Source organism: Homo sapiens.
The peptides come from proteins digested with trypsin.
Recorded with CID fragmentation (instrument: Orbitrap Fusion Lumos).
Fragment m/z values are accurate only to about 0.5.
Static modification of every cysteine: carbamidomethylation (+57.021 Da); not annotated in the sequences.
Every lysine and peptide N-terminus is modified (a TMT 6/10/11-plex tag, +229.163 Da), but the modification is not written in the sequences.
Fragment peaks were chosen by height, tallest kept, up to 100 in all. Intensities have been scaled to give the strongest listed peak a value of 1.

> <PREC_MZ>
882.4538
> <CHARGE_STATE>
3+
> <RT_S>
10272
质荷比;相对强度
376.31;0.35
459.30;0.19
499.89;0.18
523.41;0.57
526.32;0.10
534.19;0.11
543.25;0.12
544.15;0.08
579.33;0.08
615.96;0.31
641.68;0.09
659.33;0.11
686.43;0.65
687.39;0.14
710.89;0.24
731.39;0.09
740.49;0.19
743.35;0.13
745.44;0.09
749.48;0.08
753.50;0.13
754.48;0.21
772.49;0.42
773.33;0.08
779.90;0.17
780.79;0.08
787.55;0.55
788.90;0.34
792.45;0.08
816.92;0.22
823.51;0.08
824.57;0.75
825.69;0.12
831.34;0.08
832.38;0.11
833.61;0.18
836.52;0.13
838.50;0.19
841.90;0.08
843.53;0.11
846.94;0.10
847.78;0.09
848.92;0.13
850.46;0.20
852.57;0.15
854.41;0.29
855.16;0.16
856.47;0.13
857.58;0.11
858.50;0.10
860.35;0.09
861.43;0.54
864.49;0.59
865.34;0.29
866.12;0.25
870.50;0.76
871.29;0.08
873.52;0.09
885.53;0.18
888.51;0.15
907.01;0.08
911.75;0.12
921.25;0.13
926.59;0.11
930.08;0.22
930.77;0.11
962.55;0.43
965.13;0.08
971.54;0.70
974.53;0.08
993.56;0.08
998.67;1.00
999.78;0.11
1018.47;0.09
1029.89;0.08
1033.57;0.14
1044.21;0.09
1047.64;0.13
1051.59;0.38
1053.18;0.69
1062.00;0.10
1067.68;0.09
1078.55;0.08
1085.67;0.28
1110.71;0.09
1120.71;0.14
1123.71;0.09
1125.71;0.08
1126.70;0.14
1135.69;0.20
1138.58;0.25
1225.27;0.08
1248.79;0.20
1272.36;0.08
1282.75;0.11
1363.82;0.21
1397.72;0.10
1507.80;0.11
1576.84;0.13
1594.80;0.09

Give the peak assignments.
376.31: y1 +K; 523.41: y2 +M(ox); 686.43: y3 +Y; 787.55: y4 +T; 888.51: y5 +T; 1051.59: y6 +Y; 526.32: y6(2+); 1138.58: y7 +S; 1282.75: y9 +GS; 1397.72: y10 +D; 824.57: y12(2+) +SY; 659.33: b5; 772.49: b6 +L; 885.53: b7 +L; 998.67: b8 +L; 1085.67: b9 +S; 1248.79: b10 +Y; 1363.82: b11 +D; 710.89: b12(2+) +G; 1507.80: b13 +S; 1594.80: b14 +S; 930.08: b16(2+) +YT; 1062.00: b18(2+) +TY; 1135.69: b19(2+) +M(ox); 1033.57: y6-H2O; 1067.68: b9-H2O; 615.96: b10-H2O(2+); 745.44: b13-H2O(2+); 1576.84: b14-H2O; 788.90: b14-H2O(2+); 971.54: b17-H2O(2+); 1053.18: b18-H2O(2+); 1126.70: b19-H2O(2+); 754.48: b6-H2O or b13(2+); 870.50: b15-H2O(2+) or y5-H2O; 687.39: y3 iso1; 773.33: b6 iso1; 999.78: b8 iso1

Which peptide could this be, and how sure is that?
LSDGGLLLSYDGSSYTTYM(ox)K
Estimated confidence: confident
Other contenders: -

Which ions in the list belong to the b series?
b5, b6, b7, b8, b9, b10, b11, b12, b13, b14, b16, b18 and b19.

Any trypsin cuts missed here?
Zero missed sites.

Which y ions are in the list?
y1, y2, y3, y4, y5, y6, y7, y9, y10 and y12.